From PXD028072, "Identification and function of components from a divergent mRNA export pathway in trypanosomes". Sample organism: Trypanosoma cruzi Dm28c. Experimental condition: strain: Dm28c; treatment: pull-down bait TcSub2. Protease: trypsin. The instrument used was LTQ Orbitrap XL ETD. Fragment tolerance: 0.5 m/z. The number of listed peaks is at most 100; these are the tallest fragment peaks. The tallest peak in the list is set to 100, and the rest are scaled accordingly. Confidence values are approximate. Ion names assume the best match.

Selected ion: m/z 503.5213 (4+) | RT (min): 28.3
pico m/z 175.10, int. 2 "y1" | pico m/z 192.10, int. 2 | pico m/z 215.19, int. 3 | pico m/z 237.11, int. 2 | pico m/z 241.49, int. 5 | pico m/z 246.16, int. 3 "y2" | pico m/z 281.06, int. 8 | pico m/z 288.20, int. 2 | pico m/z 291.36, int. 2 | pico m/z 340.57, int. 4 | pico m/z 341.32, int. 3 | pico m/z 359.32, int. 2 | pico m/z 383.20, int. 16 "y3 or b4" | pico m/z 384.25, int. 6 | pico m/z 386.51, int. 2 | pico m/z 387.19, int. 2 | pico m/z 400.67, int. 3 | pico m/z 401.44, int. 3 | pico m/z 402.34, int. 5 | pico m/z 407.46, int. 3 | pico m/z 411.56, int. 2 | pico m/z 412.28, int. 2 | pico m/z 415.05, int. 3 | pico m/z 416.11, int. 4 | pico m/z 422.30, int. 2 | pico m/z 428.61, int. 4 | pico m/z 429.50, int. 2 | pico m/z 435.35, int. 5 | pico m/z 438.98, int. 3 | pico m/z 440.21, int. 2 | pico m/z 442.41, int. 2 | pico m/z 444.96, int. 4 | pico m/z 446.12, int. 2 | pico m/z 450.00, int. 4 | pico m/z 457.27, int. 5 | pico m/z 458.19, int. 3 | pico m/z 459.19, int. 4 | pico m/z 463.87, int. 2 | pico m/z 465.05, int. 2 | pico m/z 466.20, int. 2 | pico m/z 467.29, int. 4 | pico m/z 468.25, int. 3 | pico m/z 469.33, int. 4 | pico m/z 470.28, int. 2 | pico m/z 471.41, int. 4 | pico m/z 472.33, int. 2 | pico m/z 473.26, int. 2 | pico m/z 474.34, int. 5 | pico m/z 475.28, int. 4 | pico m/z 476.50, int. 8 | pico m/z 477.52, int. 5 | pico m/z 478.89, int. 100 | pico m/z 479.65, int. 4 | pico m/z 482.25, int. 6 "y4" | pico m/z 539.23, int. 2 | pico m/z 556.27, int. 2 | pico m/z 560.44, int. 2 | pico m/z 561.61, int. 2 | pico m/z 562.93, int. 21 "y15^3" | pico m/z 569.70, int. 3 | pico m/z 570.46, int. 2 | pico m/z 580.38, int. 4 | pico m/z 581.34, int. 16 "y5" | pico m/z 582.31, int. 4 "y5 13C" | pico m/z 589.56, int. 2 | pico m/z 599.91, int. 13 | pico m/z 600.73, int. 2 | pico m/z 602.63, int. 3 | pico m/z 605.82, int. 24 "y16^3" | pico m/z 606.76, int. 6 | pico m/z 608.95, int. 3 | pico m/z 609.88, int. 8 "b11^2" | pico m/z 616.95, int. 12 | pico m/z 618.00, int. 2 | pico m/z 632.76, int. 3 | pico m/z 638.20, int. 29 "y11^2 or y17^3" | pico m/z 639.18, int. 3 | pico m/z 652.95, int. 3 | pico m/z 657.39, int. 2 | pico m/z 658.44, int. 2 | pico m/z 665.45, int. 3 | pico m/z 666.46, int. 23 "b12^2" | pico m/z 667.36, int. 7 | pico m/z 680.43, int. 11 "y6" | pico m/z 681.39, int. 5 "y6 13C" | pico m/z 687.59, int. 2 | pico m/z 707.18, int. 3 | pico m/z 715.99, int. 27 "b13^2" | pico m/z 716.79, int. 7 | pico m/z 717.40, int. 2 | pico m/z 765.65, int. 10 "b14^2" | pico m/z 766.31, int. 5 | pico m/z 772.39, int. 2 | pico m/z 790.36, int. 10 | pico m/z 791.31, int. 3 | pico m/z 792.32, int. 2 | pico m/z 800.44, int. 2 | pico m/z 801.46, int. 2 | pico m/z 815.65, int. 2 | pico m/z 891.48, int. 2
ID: VPEGQKPHC(cam)QGIVVVHAR
Confidence: 99%
Theoretical neutral mass: 2010.0581 Da
Precursor error: -1.0 ppm
Backbone bonds with an ion: 8 of 17
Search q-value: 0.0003
Species: Trypanosoma cruzi
Measured neutral mass: 2010.056 Da
Residues whose order the peaks leave open: V1-P2, G4-G11, V15-H16